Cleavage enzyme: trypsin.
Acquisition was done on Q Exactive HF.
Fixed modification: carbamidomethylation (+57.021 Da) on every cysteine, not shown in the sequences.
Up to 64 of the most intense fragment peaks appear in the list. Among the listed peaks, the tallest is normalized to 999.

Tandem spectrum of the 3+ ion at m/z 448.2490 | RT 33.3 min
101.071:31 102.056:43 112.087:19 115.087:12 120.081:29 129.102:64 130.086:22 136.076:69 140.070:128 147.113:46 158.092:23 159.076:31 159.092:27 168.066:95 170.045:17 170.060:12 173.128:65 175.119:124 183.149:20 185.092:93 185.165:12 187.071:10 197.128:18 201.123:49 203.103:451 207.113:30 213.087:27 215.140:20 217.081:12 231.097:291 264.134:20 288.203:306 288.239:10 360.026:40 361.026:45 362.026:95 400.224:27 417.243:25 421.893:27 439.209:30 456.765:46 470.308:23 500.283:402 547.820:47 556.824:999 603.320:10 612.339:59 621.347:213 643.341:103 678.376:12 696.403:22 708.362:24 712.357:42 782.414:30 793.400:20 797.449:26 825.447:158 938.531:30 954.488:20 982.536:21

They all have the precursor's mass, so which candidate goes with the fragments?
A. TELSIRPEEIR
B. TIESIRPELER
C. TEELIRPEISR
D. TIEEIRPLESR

A = TELSIRPEEIR. The counts of b and y ions that match are 11 for A, 9 for B, 4 for C and 4 for D.

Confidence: confident, 99%
Peak labels: imm. E 102.056, imm. R-NH3 112.087, y1-NH3 158.092, internal LS-CO 173.128, y1 175.119, internal LS 201.123, a2 203.103, b2-H2O 213.087, b2 231.097, y2 288.203, y6++ 400.224, y3 417.243, y7++ 456.765, internal LSIR 470.308, y8++ 500.283, y9-H2O++ 547.820, y9++ 556.824, y10-H2O++ 612.339, y10++ 621.347, y5 643.341, y6-NH3 782.414, b7 797.449, y8-NH3 982.536